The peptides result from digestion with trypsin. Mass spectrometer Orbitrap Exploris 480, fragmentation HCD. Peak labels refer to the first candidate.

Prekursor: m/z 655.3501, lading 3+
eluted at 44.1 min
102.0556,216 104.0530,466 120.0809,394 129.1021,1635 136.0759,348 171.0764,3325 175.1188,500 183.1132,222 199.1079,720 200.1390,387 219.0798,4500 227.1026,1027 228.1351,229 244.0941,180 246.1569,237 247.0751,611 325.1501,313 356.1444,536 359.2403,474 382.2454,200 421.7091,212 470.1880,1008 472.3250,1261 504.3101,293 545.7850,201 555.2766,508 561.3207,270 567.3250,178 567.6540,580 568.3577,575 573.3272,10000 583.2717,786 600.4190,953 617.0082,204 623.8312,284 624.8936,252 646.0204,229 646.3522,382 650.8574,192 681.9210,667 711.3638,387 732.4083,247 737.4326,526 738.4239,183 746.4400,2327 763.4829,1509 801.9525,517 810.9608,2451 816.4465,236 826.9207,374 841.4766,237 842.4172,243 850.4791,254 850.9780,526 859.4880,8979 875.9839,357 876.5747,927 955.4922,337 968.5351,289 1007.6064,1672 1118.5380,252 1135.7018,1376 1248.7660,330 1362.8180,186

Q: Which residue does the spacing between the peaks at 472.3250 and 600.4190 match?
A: The residue mass of lysine (K) is 128.0950, which matches the gap of 128.0940.

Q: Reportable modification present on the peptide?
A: None.

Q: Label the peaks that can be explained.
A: 573.3272 is y14^3+, 859.4880 is y14^2+, 219.0798 is a2, 810.9608 is y13^2+, 746.4400 is y12^2+, 1007.6064 is y8, 763.4829 is y6, 1135.7018 is y9, 472.3250 is y4, 227.1026 is internal-PE, 470.1880 is internal-PEEN, 600.4190 is y5, 876.5747 is y7, 583.2717 is internal-PEENI, 199.1079 is internal-PE-CO, 681.9210 is y11^2+, 247.0751 is b2, 568.3577 is y9^2+, 356.1444 is internal-PEE, 850.9780 is y14-NH3^2+, 737.4326 is y12-H2O^2+, 801.9525 is y13-H2O^2+, 175.1188 is y1, 359.2403 is y3, 104.0530 is immonium M, 711.3638 is internal-PEENIK, 200.1390 is internal-NI-CO, 136.0759 is immonium Y, 504.3101 is y8^2+, 850.4791 is y14-H2O^2+, 624.8936 is y10^2+, 246.1569 is y2, 228.1351 is internal-NI, 102.0556 is immonium E, 617.0082 is y15^3+, 382.2454 is y6^2+, 1362.8180 is y11, 244.0941 is internal-EN

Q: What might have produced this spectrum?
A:
1. DMPEENIKMLYKLLAR (0.99)